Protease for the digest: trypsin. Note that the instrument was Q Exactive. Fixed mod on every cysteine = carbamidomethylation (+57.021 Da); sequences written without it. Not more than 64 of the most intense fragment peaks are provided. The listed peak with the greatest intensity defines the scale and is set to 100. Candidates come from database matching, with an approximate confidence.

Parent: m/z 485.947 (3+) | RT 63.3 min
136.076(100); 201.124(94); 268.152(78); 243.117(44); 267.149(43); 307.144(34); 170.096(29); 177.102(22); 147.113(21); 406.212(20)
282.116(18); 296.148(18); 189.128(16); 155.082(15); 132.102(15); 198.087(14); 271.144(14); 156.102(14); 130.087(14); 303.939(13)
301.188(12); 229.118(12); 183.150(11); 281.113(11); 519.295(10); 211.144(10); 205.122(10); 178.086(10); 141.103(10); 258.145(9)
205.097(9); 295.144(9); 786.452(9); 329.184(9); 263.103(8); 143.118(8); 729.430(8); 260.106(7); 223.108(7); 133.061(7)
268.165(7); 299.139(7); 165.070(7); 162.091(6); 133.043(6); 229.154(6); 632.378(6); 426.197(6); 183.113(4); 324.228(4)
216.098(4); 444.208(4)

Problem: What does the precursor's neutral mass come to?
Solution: Neutral mass = 3 × (m/z − 1.00728) = 1454.819 Da.

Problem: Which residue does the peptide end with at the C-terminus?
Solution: The residue is lysine (K).

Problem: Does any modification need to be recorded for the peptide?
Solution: No reportable modification.

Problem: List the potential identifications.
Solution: DIASGLIGPLIVCK
Certainty: 99%

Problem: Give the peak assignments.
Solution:
201.124  a2
307.144  y2
147.113  y1
406.212  y3
198.087  internal ASG-H2O
130.087  y1-NH3
229.118  b2
519.295  y4
258.145  internal SGL
786.452  y7
329.184  internal IASG
729.430  y6
268.165  internal IGP
133.043  immonium C(cam)
632.378  y5
426.197  b5-H2O
324.228  internal PLI
216.098  internal ASG
444.208  b5

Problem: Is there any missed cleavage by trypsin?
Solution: Missed sites: 0.

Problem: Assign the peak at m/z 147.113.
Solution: m/z 147.113 corresponds to y1, i.e. the last residue (K), charge 1+.

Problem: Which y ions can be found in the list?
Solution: y1, y2, y3, y4, y5, y6 and y7.